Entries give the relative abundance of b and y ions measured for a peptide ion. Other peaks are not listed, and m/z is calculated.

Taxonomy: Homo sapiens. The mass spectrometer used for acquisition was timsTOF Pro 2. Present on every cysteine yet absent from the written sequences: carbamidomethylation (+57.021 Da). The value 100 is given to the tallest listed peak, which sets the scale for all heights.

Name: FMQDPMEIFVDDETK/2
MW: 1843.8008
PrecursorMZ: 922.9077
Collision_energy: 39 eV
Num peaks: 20
248.160 28 y2
279.116 40 b2
407.175 54 b3
492.230 31 y4
522.202 90 b4
607.257 75 y5
706.325 45 y6
750.295 57 b6
853.394 100 y7
879.338 14 b7
966.478 21 y8
992.422 49 b8
1095.521 30 y9
1139.490 23 b9
1226.561 21 y10
1238.558 28 b10
1323.614 40 y11
1353.585 21 b11
1438.641 26 y12
1566.699 11 y13

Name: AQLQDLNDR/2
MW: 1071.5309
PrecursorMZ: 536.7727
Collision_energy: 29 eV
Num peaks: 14
200.103 3 b2
290.146 5 y2
313.187 6 b3
404.189 7 y3
441.246 2 b4
517.273 16 y4
556.273 2 b5
632.300 36 y5
669.357 1 b6
760.358 70 y6
783.400 1 b7
873.442 100 y7
898.427 1 b8
1001.501 1 y8

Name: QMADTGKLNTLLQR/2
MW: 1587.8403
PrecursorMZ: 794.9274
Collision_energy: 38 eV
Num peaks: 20
260.106 67 b2
303.178 95 y2
331.143 67 b3
416.262 24 y3
529.346 11 y4
547.218 39 b5
630.393 62 y5
732.334 59 b7
744.436 87 y6
845.419 62 b8
857.520 100 y7
959.461 26 b9
985.615 53 y8
1042.637 63 y9
1060.509 11 b10
1143.684 51 y10
1173.593 54 b11
1258.711 28 y11
1329.749 37 y12
1414.736 28 b13

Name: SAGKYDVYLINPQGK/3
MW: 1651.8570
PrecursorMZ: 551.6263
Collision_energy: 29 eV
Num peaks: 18
328.690 22 y6++
385.232 31 y7++
429.246 67 y4
442.711 25 b8++
499.253 15 b9++
507.256 10 b5
543.289 56 y5
622.283 37 b6
656.373 77 y6
721.352 68 b7
747.901 7 y13++
769.457 45 y7
783.420 16 y14++
884.415 100 b8
932.520 9 y8
997.499 40 b9
1031.588 31 y9
1224.626 10 b11